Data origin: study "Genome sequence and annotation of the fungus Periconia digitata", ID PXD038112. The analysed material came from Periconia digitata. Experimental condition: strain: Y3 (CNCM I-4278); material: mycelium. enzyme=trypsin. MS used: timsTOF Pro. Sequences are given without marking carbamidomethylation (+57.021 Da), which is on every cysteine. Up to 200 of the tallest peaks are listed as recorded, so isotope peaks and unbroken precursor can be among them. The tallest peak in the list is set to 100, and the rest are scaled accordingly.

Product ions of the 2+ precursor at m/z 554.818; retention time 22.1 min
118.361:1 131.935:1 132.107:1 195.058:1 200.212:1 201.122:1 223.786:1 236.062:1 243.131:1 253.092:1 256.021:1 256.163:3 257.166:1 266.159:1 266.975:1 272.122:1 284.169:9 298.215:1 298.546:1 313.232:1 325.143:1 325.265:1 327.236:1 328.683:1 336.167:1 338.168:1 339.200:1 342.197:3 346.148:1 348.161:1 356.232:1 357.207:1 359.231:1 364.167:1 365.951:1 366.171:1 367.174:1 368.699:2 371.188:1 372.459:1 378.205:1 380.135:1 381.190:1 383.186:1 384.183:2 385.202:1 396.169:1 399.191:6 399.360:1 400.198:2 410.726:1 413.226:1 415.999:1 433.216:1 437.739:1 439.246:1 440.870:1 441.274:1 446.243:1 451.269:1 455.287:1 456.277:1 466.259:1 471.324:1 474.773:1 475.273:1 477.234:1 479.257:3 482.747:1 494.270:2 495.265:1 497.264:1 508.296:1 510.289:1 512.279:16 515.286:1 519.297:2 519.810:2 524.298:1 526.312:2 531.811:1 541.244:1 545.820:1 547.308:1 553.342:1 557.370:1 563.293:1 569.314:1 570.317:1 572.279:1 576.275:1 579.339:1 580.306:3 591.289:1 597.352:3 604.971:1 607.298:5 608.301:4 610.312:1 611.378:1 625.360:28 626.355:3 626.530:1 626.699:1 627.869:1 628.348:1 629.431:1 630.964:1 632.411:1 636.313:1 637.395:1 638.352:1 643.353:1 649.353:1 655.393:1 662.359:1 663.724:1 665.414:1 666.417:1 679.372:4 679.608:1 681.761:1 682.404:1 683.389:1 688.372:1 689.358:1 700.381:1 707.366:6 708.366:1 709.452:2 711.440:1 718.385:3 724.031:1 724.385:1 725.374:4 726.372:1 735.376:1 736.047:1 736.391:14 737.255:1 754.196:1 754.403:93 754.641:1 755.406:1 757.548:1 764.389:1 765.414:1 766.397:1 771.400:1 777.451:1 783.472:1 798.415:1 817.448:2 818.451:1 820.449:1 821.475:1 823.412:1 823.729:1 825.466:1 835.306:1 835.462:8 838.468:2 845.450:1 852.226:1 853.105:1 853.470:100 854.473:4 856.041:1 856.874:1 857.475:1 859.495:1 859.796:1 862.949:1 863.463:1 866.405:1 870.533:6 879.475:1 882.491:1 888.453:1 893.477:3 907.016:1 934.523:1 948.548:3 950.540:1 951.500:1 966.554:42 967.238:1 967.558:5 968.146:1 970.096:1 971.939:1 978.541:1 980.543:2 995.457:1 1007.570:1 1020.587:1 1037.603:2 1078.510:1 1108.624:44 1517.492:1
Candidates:
1. AAIVEIIDHK (prob. 0.99)
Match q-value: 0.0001
Protein match: Large ribosomal subunit protein eL14 domain-containing protein (PDIGIT_LOCUS1400, A0A9W4XH57)
Protein positions: 32-41
Assigned peaks:
- y2+, 284.169
- y3+, 399.191
- y4+, 512.279
- y5+, 625.360
- y6+, 754.403
- y7+, 853.470
- y8+, 966.554
- y9++, 519.297
- b3+, 256.163
- b6+, 597.352
- b8+, 825.466
- y2-H2O+, 266.159
- y3-H2O+, 381.190
- y4-H2O+, 494.270
- y6-H2O+, 736.391
- y6-H2O++, 368.699
- y7-H2O+, 835.462
- y8-H2O+, 948.548
- y8-H2O++, 474.773
- y8-NH3++, 475.273
- y9-H2O++, 510.289
- b5-H2O+, 466.259
- b6-H2O+, 579.339
- prec+, 1108.624
- EI internal, 243.131
- DH internal, 253.092
- IVE internal, 342.197
- IDH internal, 366.171
- IIDH internal, 479.257
- b3+ isotope, 257.166
- y3+ isotope, 400.198
- y6+ isotope, 755.406
- y7+ isotope, 854.473
- y8+ isotope, 967.558